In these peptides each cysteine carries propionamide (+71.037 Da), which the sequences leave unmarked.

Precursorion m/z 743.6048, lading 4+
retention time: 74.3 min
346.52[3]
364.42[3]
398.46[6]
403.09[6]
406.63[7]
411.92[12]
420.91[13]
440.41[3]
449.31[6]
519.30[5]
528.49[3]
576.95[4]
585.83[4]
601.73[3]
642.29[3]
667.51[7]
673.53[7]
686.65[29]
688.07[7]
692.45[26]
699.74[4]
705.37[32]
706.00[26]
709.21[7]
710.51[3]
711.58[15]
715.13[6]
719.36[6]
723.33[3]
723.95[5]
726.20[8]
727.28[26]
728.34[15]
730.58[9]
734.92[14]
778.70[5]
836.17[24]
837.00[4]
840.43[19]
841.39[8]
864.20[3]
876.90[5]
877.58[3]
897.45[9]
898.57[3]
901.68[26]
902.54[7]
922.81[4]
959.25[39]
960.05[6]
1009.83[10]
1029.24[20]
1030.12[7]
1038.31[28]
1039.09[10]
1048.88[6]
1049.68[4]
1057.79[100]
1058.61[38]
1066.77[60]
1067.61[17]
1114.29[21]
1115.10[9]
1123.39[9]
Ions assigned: 723.33: y6+ | 901.68: y15++ | 959.25: y16++ +D | 1009.83: y17++ +T | 692.45: y18+++ +G | 1066.77: y19++ +G | 711.58: y19+++ | 1123.39: y20++ +L | 727.28: b7+ | 840.43: b8+ +L | 420.91: b8++ | 897.45: b9+ +G | 705.37: y19-H2O+++ or y6-H2O+ | 836.17: y7+ or y14++ | 1038.31: b11-NH3+ or y18++ | 728.34: b7+ isotope | 841.39: b8+ isotope | 898.57: b9+ isotope
Interpretation: STHGDTQLGGTDMDNTLIDYIATEFKK
Reliability: 90%
Other possibilities: none found
PTMs: none
Molecular formula: C127H199N33O47S
Precursor mass error: -0.5 ppm
Observed mass: 2970.390 Da
Residues whose order the peaks leave open: S1-Q7, M13-I21, A22-K27

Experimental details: Enzyme: trypsin. Spectra were recorded on LTQ Orbitrap Velos using CID fragmentation. Fragments were measured at unit resolution, so match them within 0.5 m/z.